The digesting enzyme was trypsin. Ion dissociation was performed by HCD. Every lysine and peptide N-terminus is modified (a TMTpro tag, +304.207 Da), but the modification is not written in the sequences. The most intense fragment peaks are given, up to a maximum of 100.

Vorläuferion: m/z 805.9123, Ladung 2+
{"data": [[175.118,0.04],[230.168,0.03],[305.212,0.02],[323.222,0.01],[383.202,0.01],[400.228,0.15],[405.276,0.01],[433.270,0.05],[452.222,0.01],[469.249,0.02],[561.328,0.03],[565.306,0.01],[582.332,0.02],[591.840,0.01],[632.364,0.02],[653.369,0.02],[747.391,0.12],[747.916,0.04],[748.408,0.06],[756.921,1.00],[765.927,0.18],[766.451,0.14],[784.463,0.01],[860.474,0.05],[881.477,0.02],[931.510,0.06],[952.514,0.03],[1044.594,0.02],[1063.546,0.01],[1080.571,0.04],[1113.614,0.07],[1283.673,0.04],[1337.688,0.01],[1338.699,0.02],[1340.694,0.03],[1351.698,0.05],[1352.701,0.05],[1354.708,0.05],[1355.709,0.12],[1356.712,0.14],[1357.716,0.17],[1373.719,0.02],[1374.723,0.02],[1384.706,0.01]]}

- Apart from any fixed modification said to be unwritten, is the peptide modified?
  Yes (phosphorylation on S8).

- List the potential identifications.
  QQADLALS[Phospho]PQR
Confidence: 99%
Close rivals: n/a

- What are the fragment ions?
  y1 175.12; intact tag 305.21; y3-NH3 383.20; y3 400.23; a1 405.28; b1 433.27; y4-H3PO4 469.25; b2 561.33; y5-H3PO4 582.33; b3 632.36; y6-H3PO4 653.37; b4 747.39; p-H3PO4++ 756.92; y7-H3PO4 766.45; b5 860.47; y8-H3PO4 881.48; b6 931.51; y9-H3PO4 952.51; b7 1044.59; y10-H3PO4 1080.57; b8-H3PO4 1113.61

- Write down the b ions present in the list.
  b1, b2, b3, b4, b5, b6 and b7.